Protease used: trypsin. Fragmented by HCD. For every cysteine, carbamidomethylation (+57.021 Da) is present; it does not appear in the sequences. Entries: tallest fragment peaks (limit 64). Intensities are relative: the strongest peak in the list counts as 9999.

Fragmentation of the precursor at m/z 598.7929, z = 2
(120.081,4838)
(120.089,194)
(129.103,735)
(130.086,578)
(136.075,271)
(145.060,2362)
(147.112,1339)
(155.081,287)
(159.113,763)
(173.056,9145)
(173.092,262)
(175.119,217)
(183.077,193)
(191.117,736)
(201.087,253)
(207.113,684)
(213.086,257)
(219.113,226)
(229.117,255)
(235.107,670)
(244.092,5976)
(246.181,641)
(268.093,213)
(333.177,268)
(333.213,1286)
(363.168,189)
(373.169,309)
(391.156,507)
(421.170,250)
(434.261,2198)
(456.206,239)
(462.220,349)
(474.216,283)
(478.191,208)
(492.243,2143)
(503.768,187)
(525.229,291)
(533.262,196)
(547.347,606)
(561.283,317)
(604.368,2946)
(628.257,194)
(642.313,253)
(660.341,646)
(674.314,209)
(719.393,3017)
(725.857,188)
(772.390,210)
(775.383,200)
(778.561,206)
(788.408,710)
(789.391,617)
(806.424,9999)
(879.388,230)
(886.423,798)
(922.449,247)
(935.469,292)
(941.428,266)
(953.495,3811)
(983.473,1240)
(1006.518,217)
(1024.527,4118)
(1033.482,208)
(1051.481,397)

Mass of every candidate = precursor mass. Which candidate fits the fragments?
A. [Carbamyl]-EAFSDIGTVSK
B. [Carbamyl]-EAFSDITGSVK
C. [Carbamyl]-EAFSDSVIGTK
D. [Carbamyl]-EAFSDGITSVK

D. Counting the matched b and y ions gives 12 for A, 12 for B, 10 for C and 14 for D.

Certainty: firm, 99%
Marked peaks: 806.424 y8, 173.056 b1, 244.092 b2, 120.081 F immonium, 1024.527 y10, 953.495 y9, 719.393 y7, 604.368 y6, 145.060 a1, 434.261 y4, 147.112 y1, 333.213 y3, 191.117 internal-AF-CO, 129.103 y1-H2O, 788.408 y8-H2O, 207.113 internal-FS-CO, 235.107 internal-FS, 246.181 y2, 789.391 y8-NH3, 547.347 y5, 130.086 y1-NH3, 391.156 b3, 373.169 internal-SDGI, 421.170 internal-AFSD, 219.113 internal-AF, 1006.518 y10-H2O, 478.191 b4, 363.168 a3, 503.768 y10-H2O 2+